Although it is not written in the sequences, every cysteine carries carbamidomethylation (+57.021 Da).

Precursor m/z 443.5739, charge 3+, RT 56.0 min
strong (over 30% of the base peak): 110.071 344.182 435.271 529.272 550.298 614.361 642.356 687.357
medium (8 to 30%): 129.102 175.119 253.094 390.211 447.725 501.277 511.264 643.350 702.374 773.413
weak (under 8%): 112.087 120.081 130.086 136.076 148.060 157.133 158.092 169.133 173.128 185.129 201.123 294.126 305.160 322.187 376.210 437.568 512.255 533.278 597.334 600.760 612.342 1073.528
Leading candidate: RVGESIHDIFR
ID confidence: 0.99
Precursor mass error: +0.1 ppm; Explained intensity: 86%; Neutral mass: 1327.700 Da
Peak labels: 110.07 imm H | 112.09 imm R-NH3 | 120.08 b2-NH3++ | 158.09 y1-NH3+ | 173.13 int. SI-CO | 175.12 y1+ | 201.12 int. SI | 253.09 int. HD | 305.16 y2-NH3+ | 322.19 y2+ | 344.18 y5++ | 390.21 b7++ | 435.27 y3+ | 437.57 p-H2O+++ | 447.73 b8++ | 501.28 a5+ | 511.26 b5-H2O+ | 529.27 b5+ | 550.30 y4+ | 614.36 a6+ | 642.36 b6+ | 687.36 y5+ | 1073.53 y9+

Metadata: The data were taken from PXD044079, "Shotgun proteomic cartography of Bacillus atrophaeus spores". The analysed material came from Bacillus atrophaeus ATCC 9372. The sample: strain: ATCC 9372; material: spores; extract: SDS-PAGE single band, trypsin digest. Digestion: trypsin. Instrument: Q Exactive HF.